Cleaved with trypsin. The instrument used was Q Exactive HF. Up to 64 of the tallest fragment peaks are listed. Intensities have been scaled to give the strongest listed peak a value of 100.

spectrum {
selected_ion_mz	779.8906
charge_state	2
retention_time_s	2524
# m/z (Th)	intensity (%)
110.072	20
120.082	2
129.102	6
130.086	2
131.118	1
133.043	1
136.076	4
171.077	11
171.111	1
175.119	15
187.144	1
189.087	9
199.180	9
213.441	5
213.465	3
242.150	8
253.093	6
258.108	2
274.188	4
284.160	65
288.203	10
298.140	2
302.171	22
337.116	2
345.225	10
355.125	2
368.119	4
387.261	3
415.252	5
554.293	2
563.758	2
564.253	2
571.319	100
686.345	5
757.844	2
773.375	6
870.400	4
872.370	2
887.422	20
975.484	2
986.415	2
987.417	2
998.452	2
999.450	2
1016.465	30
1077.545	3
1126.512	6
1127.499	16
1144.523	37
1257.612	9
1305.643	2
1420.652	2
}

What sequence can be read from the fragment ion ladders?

Precursor: m/z 779.8906; charge: 2+; neutral mass: 1557.767 Da.

The y-ion series, read from the C-terminus, with a start of 19.018 (water plus a proton):
y1 175.119: +156.101 = R
y2 274.188: +99.069 = V
y3 345.225: +71.037 = A
y5 571.319: +226.094 = possibly E + P (order not shown)
y6 686.345: +115.026 = D
y7 773.375: +87.030 = S
y8 887.422: +114.047 = N
y9 1016.465: +129.043 = E
y10 1144.523: +128.058 = Q
y11 1257.612: +113.089 = L/I
Interval from the last y ion to the full peptide (MH+): 301.16 = an unassigned stretch

b ladder as read from the N-terminus, with a proton (1.007) as the base:
b2 189.087: +188.080 = possibly G + M, or S + T (order not shown)
b3 302.171: +113.084 = L/I
b4 415.252: +113.081 = L/I

These singly charged ions give only part of the sequence: (188.080 Da)LLQENSD(226.094 Da)AVR. Mass does not tell L from I, so L stands for either.

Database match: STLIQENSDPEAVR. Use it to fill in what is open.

188.080 = ST (calculated 188.080)
226.094 = PE (calculated 226.095)
Whole peptide: calculated 1557.763 Da, measured 1557.767.

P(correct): 99%
Annotation:
  171.077 b2-H2O
  171.111 int. AV
  175.119 y1
  189.087 b2
  242.150 int. IQ
  258.108 int. QE
  274.188 y2
  284.160 b3-H2O
  298.140 int. PEA
  302.171 b3
  345.225 y3
  387.261 a4
  415.252 b4
  554.293 y5-NH3
  563.758 y10-H2O(2+)
  564.253 y10-NH3(2+)
  571.319 y5
  686.345 y6
  773.375 y7
  870.400 y8-NH3
  887.422 y8
  998.452 y9-H2O
  999.450 y9-NH3
  1016.465 y9
  1126.512 y10-H2O
  1127.499 y10-NH3
  1144.523 y10
  1257.612 y11